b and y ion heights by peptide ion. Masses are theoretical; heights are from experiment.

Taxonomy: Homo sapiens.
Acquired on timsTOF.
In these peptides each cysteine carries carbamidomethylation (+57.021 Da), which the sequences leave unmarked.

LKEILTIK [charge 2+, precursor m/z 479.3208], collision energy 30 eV
242.19 31 b2
260.20 32 y2
361.24 67 y3
371.23 52 b3
474.33 62 y4
484.31 55 b4
587.41 100 y5
597.40 34 b5
698.44 56 b6
716.46 89 y6
811.53 17 b7
844.55 78 y7

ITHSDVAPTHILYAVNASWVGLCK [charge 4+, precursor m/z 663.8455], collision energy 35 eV
307.14 52 y2
352.20 37 b3
420.23 47 y3
439.23 52 b4
477.25 49 y4
530.26 65 b10 2+
576.32 55 y5
586.81 67 b11 2+
643.35 35 b12 2+
724.36 49 b7
724.88 20 b13 2+
760.40 46 b14 2+
762.40 83 y6
809.93 100 b15 2+
849.43 29 y7
866.95 69 b16 2+
902.47 49 b17 2+
920.47 62 y8
922.46 17 b9
1000.52 53 y18 2+
1034.51 7 y9
1059.52 23 b10

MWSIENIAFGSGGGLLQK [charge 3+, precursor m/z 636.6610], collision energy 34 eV
482.27 100 y10 2+
615.38 84 y6
647.29 57 b5
672.40 53 y7
759.44 49 y8
761.33 42 b6
816.46 62 y9
945.45 44 b8
963.53 66 y10
1034.56 38 y11

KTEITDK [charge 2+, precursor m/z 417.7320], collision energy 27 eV
262.14 87 y2
363.19 100 y3
476.27 61 y4
605.31 35 y5
688.35 19 b6
706.36 72 y6

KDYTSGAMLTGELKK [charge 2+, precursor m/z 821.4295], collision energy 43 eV
388.29 37 y3
407.19 63 b3
508.24 47 b4
574.36 64 y5
595.27 22 b5
652.29 19 b6
675.40 46 y6
723.33 73 b7
788.49 48 y7
854.37 24 b8
919.53 24 y8
967.46 81 b9
1047.59 22 y10
1068.50 100 b10
1125.52 50 b11
1134.62 49 y11
1254.57 40 b12
1398.73 60 y13

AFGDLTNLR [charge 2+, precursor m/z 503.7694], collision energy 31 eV
402.25 33 y3
503.29 57 y4
504.25 59 b5
616.38 100 y5
731.40 38 y6
788.43 63 y7
935.49 29 y8

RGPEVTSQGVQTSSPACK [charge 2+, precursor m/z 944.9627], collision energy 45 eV
307.14 78 y2
378.18 74 y3
475.23 51 y4
649.30 32 y6
855.43 92 b8
878.40 67 y8
912.45 68 b9
977.47 46 y9
1011.52 60 b10
1414.69 100 b14